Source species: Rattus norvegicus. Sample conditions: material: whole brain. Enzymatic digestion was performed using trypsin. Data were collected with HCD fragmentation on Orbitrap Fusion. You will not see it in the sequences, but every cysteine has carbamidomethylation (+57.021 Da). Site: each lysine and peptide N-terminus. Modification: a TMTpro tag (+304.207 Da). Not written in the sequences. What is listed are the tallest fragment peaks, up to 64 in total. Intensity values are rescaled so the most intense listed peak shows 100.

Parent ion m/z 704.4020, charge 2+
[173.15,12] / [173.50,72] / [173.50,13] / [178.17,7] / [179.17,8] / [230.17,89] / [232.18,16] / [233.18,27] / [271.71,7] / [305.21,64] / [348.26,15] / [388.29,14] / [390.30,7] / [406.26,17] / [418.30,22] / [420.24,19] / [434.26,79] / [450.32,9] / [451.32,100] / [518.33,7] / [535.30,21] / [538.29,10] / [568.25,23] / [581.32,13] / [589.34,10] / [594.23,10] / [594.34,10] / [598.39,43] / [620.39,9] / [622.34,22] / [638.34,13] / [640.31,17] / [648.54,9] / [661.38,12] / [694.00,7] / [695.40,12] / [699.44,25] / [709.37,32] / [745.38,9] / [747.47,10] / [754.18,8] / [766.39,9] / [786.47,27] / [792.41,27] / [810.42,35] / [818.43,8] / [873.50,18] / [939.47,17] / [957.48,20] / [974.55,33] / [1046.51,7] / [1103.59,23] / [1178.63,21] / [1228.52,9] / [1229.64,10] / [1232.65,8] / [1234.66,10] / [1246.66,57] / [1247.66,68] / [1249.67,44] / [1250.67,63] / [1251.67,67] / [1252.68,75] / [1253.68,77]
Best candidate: ETSSTFK - very high
Elemental formula: C50[13C]14H104N10[15N]4O20
Backbone bonds with an ion: 6 of 6
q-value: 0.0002
Protein: E3 SUMO-protein ligase RanBP2 (Ranbp2, A0A8I5YC36)
Species: Rattus norvegicus
Order taken from the database: none
Labelled peaks:
- 451.32: y1
- 434.26: b1
- 305.21: tag ion
- 598.39: y2
- 810.42: b5
- 974.55: y6
- 709.37: b4
- 792.41: b5-H2O
- 786.47: y4
- 699.44: y3
- 622.34: b3
- 535.30: b2
- 957.48: b6
- 873.50: y5
- 406.26: a1
- 939.47: b6-H2O
- 695.40: parent-H2O 2+
- 594.34: a3